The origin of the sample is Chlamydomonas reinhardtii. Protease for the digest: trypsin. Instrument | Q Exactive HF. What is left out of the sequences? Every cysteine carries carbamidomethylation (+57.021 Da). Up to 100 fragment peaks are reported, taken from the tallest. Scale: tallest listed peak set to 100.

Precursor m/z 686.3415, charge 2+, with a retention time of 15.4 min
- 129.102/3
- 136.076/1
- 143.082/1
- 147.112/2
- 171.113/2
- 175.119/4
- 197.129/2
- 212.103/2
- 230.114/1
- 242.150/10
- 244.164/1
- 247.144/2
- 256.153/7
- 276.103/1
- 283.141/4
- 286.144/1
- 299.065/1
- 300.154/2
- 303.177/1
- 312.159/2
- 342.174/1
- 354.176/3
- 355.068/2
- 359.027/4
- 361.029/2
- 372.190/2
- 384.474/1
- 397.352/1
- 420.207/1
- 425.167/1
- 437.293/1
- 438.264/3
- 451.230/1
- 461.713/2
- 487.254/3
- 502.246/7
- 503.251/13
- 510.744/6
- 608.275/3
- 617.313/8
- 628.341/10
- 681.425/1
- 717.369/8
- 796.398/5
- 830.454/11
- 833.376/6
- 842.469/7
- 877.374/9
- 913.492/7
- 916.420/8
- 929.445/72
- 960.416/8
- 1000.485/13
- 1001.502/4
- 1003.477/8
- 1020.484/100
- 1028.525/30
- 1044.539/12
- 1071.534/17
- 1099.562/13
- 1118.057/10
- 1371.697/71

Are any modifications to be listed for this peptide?
No modification to report.

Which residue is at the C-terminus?
Arginine (R)

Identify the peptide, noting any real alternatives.
ASAAAAPDVMAGPSR
How sure: good, 90%

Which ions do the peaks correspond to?
y9 929.445, y11 1071.534, y10 1000.485, y7 717.369, b4-18 283.141, y1 175.119, b5-18 354.176, y5 487.254, b3-18 212.103, b5 372.190, b3 230.114, y3-17 342.174

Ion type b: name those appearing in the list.
b3 and b5.